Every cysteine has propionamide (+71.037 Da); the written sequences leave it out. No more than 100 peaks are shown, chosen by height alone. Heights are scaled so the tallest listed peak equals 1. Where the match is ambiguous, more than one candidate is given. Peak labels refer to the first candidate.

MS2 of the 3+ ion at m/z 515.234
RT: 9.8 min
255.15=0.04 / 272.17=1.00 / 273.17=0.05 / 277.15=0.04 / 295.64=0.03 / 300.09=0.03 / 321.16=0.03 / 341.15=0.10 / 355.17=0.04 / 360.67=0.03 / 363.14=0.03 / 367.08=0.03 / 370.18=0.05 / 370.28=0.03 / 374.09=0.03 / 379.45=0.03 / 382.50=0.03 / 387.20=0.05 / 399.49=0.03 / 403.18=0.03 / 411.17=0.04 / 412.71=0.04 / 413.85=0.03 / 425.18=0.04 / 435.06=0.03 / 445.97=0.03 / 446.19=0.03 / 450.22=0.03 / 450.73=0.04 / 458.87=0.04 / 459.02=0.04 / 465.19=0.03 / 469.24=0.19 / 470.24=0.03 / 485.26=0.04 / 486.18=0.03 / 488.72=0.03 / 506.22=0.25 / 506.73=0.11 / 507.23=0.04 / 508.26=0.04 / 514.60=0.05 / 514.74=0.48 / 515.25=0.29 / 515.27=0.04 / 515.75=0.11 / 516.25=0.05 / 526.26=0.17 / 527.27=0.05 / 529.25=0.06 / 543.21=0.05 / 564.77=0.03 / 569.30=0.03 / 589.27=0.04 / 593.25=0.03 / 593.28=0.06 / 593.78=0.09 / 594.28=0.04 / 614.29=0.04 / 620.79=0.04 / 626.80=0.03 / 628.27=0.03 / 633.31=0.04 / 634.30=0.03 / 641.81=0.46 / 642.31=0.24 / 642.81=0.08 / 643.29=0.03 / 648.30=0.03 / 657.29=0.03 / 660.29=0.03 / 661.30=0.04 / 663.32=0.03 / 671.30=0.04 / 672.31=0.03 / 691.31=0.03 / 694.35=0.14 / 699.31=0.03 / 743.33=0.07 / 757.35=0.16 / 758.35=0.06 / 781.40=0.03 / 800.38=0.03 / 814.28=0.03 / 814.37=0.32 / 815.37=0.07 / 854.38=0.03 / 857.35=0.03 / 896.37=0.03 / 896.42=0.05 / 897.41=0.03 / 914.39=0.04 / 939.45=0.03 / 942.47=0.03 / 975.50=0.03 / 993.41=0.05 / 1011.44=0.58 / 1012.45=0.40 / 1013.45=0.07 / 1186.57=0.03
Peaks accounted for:
- 255.15: y2-NH3
- 272.17: y2
- 273.17: y2 isotope
- 341.15: PGAD internal
- 370.18: y3-NH3
- 387.20: y3
- 469.24: PGADK internal
- 470.24: PGADK internal isotope
- 529.25: y10^2+
- 564.77: y11^2+
- 589.27: y5
- 593.28: y12^2+
- 641.81: y13^2+
- 642.31: y13^2+ isotope
- 642.81: y13^2+ 2nd isotope
- 660.29: y6
- 757.35: y7
- 758.35: y7 isotope
- 814.37: y8
- 815.37: y8 isotope
- 942.47: y9
Shortlist:
- SCPGADKGPASDDPR (confidence 99%)
Modifications: only the fixed ones; Molecular formula: C61H98N20O25S; Theoretical neutral mass: 1542.6733 Da; Cleavages seen: 11 of 14; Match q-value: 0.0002; Protein: Protein kinase C beta type (PRKCB, P05771); Residues: 85-99; Residues whose order the peaks leave open: S1-C2, S11-D12, P14-R15

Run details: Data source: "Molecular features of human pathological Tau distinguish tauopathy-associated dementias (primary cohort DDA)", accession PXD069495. Species of origin: Homo sapiens. Recorded for this sample: material: cerebral cortex; clinical group: chronic traumatic encephalopathy; extract: sarkosyl-insoluble fraction. The protease here was trypsin. Instrument used: timsTOF Pro.